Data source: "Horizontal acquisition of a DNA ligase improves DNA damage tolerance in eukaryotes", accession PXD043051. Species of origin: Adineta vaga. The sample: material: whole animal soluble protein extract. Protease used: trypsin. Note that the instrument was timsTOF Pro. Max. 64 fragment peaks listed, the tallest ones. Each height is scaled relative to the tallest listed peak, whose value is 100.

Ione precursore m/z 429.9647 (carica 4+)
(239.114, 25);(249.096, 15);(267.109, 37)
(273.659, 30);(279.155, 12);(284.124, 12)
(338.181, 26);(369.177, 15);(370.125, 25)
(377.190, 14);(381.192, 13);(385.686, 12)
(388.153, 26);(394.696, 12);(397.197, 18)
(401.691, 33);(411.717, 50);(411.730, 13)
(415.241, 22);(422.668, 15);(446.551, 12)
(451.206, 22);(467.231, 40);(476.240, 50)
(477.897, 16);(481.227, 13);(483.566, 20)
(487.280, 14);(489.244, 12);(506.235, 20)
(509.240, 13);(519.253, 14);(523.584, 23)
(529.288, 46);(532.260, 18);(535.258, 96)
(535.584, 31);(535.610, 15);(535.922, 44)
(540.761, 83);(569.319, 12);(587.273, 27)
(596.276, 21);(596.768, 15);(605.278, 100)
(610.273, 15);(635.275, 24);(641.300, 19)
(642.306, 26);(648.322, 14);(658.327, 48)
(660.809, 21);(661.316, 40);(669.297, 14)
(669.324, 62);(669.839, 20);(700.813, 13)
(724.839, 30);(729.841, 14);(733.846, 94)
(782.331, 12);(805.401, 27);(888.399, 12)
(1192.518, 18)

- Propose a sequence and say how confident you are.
  IHEKEEEFENTRR - almost certain

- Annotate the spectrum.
  605.278,y9^2+
535.258,y12^3+
733.846,y11^2+
540.761,y8^2+
669.324,y10^2+
476.240,y7^2+
411.717,y6^2+
658.327,y5-NH3
529.288,y4-NH3
467.231,y7-H2O^2+
267.109,HE internal
401.691,y12^4+
724.839,y11-H2O^2+
273.659,y4^2+
805.401,y6-NH3
338.181,y5^2+
239.114,HE-CO internal
415.241,y3-NH3
596.276,y9-H2O^2+
660.809,y10-NH3^2+
1192.518,y9-NH3
596.768,y9-NH3^2+
446.551,y10^3+